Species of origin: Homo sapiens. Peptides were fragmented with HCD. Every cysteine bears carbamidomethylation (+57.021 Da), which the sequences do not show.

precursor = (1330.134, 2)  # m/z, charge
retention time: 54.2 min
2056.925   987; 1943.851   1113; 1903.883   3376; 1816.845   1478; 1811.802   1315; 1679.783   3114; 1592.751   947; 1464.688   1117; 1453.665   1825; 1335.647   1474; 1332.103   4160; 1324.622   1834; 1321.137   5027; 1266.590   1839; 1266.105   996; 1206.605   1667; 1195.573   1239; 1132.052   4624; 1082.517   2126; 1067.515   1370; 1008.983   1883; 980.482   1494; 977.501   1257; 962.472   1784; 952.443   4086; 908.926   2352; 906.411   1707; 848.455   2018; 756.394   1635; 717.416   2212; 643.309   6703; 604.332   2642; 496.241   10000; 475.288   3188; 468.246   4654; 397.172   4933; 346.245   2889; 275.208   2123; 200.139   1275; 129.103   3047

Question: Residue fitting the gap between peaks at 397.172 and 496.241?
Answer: gap=99.069; residue=valine (V); residue mass=99.068

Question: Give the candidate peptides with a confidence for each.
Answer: [-17.0265]-QIGDVFISHSQEETQEMLEEAKK 99%

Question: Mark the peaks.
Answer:
129.103 y1-H2O
200.139 AK internal
275.208 y2
346.245 y3
397.172 b4
468.246 a5
475.288 y4
496.241 b5
604.332 y5
643.309 b6
717.416 y6
756.394 b7
848.455 y7
906.411 b16++
908.926 y15++
952.443 y16++
962.472 b9-H2O
977.501 y8
980.482 b9
1008.983 y17++
1067.515 b10
1082.517 y18++
1132.052 y19++
1195.573 b11
1206.605 y10
1266.105 y22-NH3++
1321.137 parent-H2O++
1324.622 b12
1335.647 y11
1453.665 b13
1464.688 y12
1592.751 y13
1679.783 y14
1811.802 b16
1816.845 y15
1903.883 y16

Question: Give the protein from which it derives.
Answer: Prefoldin subunit 4 (PFDN4, Q9NQP4), residues 70 to 92.

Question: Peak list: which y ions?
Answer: y2, y3, y4, y5, y6, y7, y8, y10, y11, y12, y13, y14, y15, y16, y17, y18 and y19.

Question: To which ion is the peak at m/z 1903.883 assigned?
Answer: m/z 1903.883: y16, the last 16 residues (SHSQEETQEMLEEAKK), charge 1+.

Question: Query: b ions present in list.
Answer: b4, b5, b6, b7, b9, b10, b11, b12, b13 and b16.